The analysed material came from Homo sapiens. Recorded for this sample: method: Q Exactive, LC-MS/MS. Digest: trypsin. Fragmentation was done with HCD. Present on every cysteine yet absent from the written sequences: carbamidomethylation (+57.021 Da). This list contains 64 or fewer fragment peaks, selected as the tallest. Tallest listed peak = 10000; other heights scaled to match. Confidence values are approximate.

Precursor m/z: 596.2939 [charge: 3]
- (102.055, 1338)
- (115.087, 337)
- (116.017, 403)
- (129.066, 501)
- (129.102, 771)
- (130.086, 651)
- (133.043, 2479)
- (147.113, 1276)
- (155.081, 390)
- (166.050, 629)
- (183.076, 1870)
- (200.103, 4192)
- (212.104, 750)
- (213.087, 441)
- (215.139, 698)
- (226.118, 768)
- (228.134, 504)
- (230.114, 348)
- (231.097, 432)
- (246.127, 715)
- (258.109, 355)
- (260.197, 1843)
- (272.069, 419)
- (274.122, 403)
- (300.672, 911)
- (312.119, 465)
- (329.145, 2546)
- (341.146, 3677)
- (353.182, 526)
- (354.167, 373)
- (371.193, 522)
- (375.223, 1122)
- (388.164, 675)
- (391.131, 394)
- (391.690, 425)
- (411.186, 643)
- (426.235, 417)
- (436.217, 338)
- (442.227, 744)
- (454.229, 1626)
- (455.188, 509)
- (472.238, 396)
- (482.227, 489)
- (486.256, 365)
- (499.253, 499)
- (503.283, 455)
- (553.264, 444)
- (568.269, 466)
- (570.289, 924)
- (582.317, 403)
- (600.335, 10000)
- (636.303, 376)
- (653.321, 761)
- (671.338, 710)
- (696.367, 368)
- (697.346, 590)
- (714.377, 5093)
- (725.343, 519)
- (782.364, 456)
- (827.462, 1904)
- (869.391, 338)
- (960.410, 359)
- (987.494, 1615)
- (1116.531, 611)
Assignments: 102.055: imm E, 129.066: internal GA, 129.102: y1-18, 130.086: y1-17, 133.043: imm C(cam), 147.113: y1, 183.076: b2-17, 200.103: b2, 212.104: internal NP, 213.087: internal TE-18, 226.118: internal PQ, 228.134: internal LN, 230.114: internal GAT, 231.097: internal TE, 246.127: internal CL-28, 258.109: internal QE, 260.197: y2, 274.122: internal CL, 300.672: y5(2+), 312.119: b3-17, 329.145: b3, 341.146: internal PQD, 353.182: internal QEL-18, 371.193: internal QEL, 375.223: y3, 388.164: internal CLN, 391.131: internal TEC, 442.227: b4, 454.229: internal PQDL, 455.188: internal NPQD, 482.227: b5-17, 486.256: y4-17, 499.253: b5, 503.283: y4, 553.264: b6-17, 570.289: b6, 600.335: y5, 636.303: y11-17(2+), 653.321: b7-18, 671.338: b7, 696.367: y6-18, 697.346: y6-17, 714.377: y6, 782.364: b8-18, 827.462: y7, 960.410: b9, 987.494: y8, 1116.531: y9
Sequence: AQELGATECLNPQDLK
Confidence in the match: very high
Modifications: only the fixed ones | Molecular formula: C74H123N21O28S | Monoisotopic mass: 1785.8567 Da | Precursor error: +1.8 ppm | Stretches of unproven order: A1-Q2